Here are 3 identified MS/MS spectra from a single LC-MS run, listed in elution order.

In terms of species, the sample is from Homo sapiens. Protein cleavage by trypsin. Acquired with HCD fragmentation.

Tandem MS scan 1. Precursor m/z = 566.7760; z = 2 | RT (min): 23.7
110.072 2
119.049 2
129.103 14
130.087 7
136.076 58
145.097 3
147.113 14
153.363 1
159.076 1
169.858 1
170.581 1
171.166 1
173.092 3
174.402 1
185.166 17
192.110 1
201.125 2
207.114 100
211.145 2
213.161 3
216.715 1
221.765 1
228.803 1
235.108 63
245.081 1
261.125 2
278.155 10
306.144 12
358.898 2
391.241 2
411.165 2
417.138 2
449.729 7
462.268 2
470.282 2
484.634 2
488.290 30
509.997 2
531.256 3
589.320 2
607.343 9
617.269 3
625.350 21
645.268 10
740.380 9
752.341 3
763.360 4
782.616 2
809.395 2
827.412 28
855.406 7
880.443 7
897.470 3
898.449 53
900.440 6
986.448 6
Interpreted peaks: {"imm(H)": 110.072, "y1-H2O": 129.103, "y1-NH3": 130.087, "imm(Y)": 136.076, "y1": 147.113, "AS internal": 159.076, "a2": 207.114, "PI internal": 211.145, "b2": 235.108, "y2-NH3": 261.125, "y2": 278.155, "b3": 306.144, "y3": 391.241, "ASN[Deamidated]H internal": 411.165, "y8(2+)": 449.729, "y4-H2O": 470.282, "y4": 488.290, "y9(2+)": 531.256, "a6": 617.269, "y5": 625.350, "b6": 645.268, "y6": 740.380, "y7-H2O": 809.395, "y7": 827.412, "b8": 855.406, "y8-H2O": 880.443, "y8": 898.449, "b9": 986.448}
Putative IDs:
  AYASN[Deamidated]HPIMK [0.99]
Formula: C50H77N13O15S
Calculated monoisotopic mass: 1131.5383 Da
Cleavages seen: 9 of 9
Species: Homo sapiens
Observed mass: 1131.537 Da

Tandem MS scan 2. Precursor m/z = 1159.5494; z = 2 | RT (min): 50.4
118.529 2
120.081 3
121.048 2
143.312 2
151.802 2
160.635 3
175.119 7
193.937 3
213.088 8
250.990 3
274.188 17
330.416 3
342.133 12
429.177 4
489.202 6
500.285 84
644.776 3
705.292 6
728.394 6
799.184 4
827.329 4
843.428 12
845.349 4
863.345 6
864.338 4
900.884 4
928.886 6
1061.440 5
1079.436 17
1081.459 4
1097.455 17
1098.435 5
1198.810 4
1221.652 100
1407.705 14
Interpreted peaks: {"imm(F)": 120.081, "y1": 175.119, "PD internal": 213.088, "y2": 274.188, "PDQ[Deamidated] internal": 342.133, "b4-H2O": 429.177, "FPDQ[Deamidated] internal": 489.202, "y4": 500.285, "b6-H2O": 705.292, "y6": 728.394, "y7": 843.428, "b10-H2O": 1079.436, "b10": 1097.455, "y11": 1221.652, "y13": 1407.705}
Putative IDs:
  SFPDQ[Deamidated]FSTGEPPALDEVPEVR [0.90]
Formula: C103H152N24O37
Calculated monoisotopic mass: 2317.0750 Da
Cleavages seen: 7 of 20
Species: Homo sapiens
Observed mass: 2317.084 Da

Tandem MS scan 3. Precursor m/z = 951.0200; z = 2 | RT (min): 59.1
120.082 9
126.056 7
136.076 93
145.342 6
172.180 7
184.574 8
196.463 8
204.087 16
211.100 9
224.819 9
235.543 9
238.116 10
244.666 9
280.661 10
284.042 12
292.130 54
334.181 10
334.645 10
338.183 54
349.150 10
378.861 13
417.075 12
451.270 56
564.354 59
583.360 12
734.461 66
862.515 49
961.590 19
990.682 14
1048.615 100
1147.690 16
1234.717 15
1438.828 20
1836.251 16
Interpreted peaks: {"imm(F)": 120.082, "imm(Y)": 136.076, "YQ internal": 292.130, "b3": 334.181, "y2": 338.183, "YQG internal": 349.150, "y3": 451.270, "y4": 564.354, "y6": 734.461, "y7": 862.515, "y8": 961.590, "y9": 1048.615, "y10": 1147.690, "y11": 1234.717, "y13": 1438.828}
Putative IDs:
  GLYQGFSVSVQGIIIYR selected as M+1 [0.85]
  GLYQ[Deamidated]GFSVSVQGIIIYR [0.05]
Formula: C89H138N22O24
Calculated monoisotopic mass: 1899.0254 Da
Cleavages seen: 11 of 16
Species: Homo sapiens
Observed mass: 1900.025 Da (M+1 peak)